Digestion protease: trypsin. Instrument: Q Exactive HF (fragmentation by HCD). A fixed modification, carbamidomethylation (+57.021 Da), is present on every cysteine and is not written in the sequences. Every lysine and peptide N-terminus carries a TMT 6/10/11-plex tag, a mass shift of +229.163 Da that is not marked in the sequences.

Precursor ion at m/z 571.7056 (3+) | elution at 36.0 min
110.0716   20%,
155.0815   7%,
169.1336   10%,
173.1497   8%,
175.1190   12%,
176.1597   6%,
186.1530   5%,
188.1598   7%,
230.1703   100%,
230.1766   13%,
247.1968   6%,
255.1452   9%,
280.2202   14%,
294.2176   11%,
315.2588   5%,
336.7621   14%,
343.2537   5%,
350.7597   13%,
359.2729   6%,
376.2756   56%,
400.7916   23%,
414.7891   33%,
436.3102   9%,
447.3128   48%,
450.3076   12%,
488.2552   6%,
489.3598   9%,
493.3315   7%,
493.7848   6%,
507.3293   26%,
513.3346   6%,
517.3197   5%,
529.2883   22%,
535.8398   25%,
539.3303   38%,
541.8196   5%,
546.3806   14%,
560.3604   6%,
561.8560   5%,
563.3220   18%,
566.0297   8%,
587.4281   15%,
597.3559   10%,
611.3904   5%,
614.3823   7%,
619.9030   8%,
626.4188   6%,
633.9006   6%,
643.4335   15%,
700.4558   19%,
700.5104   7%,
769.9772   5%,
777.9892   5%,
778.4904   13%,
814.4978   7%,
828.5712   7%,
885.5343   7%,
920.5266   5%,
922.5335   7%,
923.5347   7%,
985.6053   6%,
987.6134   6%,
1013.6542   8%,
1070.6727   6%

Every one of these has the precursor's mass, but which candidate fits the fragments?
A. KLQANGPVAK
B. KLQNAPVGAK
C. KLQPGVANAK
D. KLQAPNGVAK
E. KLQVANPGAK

Answer: A
Matched b and y ions stand at 19 for A, 13 for B, 10 for C, 13 for D and 10 for E.

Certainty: secure, 99%
Fragment assignments: 376.2756 -> y1, 447.3128 -> y2, 546.3806 -> y3, 643.4335 -> y4, 700.4558 -> y5, 814.4978 -> y6, 885.5343 -> y7, 587.4281 -> b1, 294.2176 -> b1++, 700.5104 -> b2, 350.7597 -> b2++, 828.5712 -> b3, 414.7891 -> b3++, 450.3076 -> b4++, 1013.6542 -> b5, 507.3293 -> b5++, 1070.6727 -> b6, 535.8398 -> b6++, 633.9006 -> b8++, 566.0297 -> precursor-NH3+++, 155.0815 -> int GP, 230.1703 -> whole tag